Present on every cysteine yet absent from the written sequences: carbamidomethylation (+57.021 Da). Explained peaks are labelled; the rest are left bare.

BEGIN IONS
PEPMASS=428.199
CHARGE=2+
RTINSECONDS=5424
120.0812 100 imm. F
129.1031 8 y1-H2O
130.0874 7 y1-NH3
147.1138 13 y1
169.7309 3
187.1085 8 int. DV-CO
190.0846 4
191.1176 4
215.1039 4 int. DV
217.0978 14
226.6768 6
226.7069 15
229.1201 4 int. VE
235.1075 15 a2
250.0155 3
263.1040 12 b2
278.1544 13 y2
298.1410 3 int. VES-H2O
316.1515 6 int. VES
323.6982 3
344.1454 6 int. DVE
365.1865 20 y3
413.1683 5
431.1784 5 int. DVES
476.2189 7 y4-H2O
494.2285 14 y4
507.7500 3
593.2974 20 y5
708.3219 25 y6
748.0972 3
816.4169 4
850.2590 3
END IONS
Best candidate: FDVESMK
Probability correct: 99%
Modifications: none | Explained intensity: 80% | Backbone bonds with an ion: 6 of 6 | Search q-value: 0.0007 | Termini: one end was not made by the enzyme

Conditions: The sample derives from Homo sapiens. The study asks how G-quadruplex structures in core promoter DNA influence transcription by identifying nuclear proteins that bind a biotin-labeled G4-forming core promoter DNA. Pull-downs with HEK293T nuclear extract were done with or without the G4-stabilizing ligand TMPyP4 (20 µM). Experimental condition: strain: HEK293T; material: nuclear extract; extract: pull-down with biotinylated G4-containing core promoter DNA; treatment: vehicle (DMSO). Proteolysis: trypsin. Which instrument and fragmentation? Orbitrap Exploris 480 and HCD.